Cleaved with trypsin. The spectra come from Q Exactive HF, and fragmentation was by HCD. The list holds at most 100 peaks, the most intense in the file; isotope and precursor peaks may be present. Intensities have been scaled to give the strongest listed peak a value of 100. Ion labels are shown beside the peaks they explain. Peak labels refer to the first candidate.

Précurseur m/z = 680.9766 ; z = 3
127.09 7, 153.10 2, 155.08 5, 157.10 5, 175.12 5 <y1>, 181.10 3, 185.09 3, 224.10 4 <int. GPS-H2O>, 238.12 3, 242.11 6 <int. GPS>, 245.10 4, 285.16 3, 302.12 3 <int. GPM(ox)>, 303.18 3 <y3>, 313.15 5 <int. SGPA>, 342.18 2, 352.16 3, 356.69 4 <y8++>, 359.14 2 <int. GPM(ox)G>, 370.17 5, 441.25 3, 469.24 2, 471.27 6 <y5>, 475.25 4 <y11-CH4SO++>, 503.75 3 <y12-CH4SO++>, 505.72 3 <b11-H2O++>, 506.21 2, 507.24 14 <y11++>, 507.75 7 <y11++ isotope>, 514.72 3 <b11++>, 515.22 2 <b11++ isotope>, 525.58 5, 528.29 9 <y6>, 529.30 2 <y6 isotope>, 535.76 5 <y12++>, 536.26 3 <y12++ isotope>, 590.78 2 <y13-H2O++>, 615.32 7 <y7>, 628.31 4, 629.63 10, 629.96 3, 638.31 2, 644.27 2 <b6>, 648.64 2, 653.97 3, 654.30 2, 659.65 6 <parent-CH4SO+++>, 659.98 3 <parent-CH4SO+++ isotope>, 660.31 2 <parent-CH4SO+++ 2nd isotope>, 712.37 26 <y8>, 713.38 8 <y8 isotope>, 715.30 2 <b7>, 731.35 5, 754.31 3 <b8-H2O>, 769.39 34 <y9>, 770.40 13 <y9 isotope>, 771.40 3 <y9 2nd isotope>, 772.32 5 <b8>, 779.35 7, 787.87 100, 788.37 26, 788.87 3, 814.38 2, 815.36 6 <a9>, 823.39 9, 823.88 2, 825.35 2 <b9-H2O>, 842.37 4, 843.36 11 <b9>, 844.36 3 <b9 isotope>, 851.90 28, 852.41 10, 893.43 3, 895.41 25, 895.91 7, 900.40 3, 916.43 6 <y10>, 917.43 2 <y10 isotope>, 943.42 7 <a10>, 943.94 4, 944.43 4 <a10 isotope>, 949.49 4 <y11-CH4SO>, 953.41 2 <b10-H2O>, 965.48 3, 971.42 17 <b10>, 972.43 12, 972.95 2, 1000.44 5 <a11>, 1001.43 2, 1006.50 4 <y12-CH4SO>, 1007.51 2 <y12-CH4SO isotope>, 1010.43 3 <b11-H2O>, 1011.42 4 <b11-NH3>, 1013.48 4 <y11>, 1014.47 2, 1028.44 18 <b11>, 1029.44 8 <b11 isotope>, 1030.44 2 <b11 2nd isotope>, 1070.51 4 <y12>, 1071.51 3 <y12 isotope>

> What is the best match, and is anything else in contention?
* Q(deam)GDRGEAGAQGPM(ox)GPSGPAGAR - 0.95